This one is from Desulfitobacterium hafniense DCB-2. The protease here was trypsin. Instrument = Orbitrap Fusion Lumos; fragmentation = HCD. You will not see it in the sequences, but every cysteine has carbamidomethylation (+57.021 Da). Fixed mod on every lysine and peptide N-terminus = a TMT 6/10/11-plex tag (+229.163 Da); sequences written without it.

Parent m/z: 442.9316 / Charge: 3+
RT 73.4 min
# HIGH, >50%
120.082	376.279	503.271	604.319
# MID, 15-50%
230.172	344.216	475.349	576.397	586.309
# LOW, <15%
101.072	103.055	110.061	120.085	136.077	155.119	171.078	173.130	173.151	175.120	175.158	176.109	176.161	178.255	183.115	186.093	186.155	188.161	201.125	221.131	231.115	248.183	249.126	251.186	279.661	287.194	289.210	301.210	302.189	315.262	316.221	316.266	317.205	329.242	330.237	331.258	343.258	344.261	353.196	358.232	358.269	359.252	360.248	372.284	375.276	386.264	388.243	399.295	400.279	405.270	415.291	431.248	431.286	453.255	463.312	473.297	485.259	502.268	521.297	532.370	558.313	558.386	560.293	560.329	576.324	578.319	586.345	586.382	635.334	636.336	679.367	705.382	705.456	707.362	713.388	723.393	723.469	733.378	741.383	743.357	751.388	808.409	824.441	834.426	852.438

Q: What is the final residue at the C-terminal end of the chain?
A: Lysine, i.e. K.

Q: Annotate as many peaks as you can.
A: imm. F at 120.082 | int TV-CO at 173.130 | int TV-H2O at 183.115 | int TV at 201.125 | int TF-CO at 221.131 | cleaved tag at 230.172 | int TF-H2O at 231.115 | int TF at 249.126 | a1 at 289.210 | b1 at 317.205 | y1-H2O at 358.269 | y1-NH3 at 359.252 | a2 at 360.248 | y1 at 376.279 | b2 at 388.243 | y2 at 475.349 | b3-H2O at 485.259 | b3 at 503.271 | y3-H2O at 558.386 | a4 at 576.324 | y3 at 576.397 | b4-H2O at 586.309 | b4 at 604.319 | y4-H2O at 705.456 | a5 at 723.393 | y4 at 723.469 | b5-H2O at 733.378 | b5 at 751.388 | a6 at 824.441 | b6-H2O at 834.426 | b6 at 852.438

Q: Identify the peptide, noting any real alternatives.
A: SADTFTVK [0.99]

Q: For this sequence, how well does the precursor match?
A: theoretical_mz=442.9272; error=+10.0 ppm.

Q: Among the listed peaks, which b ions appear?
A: b1, b2, b3, b4, b5 and b6.

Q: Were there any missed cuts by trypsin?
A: No, none.